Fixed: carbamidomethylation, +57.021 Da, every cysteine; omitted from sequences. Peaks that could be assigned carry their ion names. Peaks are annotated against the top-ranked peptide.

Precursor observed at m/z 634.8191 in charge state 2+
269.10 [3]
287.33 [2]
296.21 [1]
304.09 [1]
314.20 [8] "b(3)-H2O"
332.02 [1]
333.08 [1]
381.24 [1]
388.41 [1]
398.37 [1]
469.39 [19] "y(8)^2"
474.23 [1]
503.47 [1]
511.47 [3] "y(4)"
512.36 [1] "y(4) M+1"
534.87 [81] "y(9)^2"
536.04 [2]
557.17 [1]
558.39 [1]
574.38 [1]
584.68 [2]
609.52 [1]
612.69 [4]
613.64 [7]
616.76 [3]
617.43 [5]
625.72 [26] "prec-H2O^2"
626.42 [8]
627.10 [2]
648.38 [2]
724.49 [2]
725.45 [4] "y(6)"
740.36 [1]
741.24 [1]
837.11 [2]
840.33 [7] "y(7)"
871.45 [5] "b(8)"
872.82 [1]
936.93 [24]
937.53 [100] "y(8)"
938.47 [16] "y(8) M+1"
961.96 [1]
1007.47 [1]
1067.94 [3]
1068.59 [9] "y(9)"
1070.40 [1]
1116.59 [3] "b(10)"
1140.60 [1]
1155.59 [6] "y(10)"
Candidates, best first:
1) ISMPDVDLNMK(+6) (confidence 99%)
Mods: a heavy SILAC label on K11
Calculated monoisotopic mass: 1267.6248 Da
Precursor mass error: -0.9 ppm
Backbone bonds with an ion: 8 of 10
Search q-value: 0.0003
Residues the ladder does not order: V6-D7, N9-M10

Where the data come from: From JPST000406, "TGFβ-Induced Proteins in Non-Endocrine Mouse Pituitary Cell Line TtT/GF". The material is from Mus musculus. The study asks which proteins are induced by TGFβ in the mouse pituitary cell line TtT/GF, which has folliculostellate and pericyte-like properties. SILAC was used: vehicle-treated cells in light medium were mixed with heavy-labelled cells treated with TGFβ or with the TGFβ receptor I inhibitor SB431542, in three experiments, with fractionated samples measured twice. Recorded for this sample: strain: TtT/GF; material: cultured cells; silac mix: vehicle (light) and SB431542 TGFβ receptor I inhibitor (heavy); fraction: fraction 2. The digestion used trypsin. For these measurements the instrument was LTQ Orbitrap. Low-resolution MS/MS; allow 0.5 m/z on fragment masses.